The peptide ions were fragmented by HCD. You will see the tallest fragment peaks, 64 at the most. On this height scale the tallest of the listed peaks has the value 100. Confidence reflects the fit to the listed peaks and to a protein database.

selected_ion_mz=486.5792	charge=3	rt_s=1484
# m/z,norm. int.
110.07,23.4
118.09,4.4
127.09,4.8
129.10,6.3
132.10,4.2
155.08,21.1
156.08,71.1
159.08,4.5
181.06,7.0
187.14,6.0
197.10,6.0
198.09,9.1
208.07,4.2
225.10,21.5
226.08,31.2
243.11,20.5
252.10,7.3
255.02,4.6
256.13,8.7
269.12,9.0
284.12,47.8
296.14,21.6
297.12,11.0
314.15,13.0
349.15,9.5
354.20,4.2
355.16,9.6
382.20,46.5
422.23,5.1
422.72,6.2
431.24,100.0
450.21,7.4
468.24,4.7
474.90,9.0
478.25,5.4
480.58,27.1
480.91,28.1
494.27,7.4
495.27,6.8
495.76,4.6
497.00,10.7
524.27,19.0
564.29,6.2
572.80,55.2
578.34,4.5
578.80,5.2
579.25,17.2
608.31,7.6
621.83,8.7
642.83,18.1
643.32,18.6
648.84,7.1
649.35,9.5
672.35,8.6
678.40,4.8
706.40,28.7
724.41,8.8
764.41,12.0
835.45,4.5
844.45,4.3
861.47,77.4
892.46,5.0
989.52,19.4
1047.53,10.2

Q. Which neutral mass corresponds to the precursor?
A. A neutral mass of 1456.716 Da follows from (m/z − 1.00728) × 3.

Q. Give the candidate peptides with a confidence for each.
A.
1. QNAPGEPGGRPLQH 99%

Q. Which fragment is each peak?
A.
ion	m/z
imm. H	110.07
PG-CO internal	127.09
PG internal	155.08
y1	156.08
b2-H2O	225.10
b2-NH3	226.08
b2	243.11
PGE internal	284.12
b3-H2O	296.14
b3-NH3	297.12
b3	314.15
y6++	354.20
APGE internal	355.16
y11+++	382.20
y8-NH3++	422.72
y8++	431.24
b5-H2O	450.21
p-H2O+++	480.58
p-H2O+++ isotope	480.91
y4	494.27
y9++	495.76
y10++	524.27
y11-NH3++	564.29
y11++	572.80
PGGRPL internal	578.34
b12-H2O++	578.80
b6-H2O	579.25
y12++	608.31
b13-H2O++	642.83
b13-H2O++ isotope	643.32
y7	764.41
y8-NH3	844.45
y8	861.47
y10	1047.53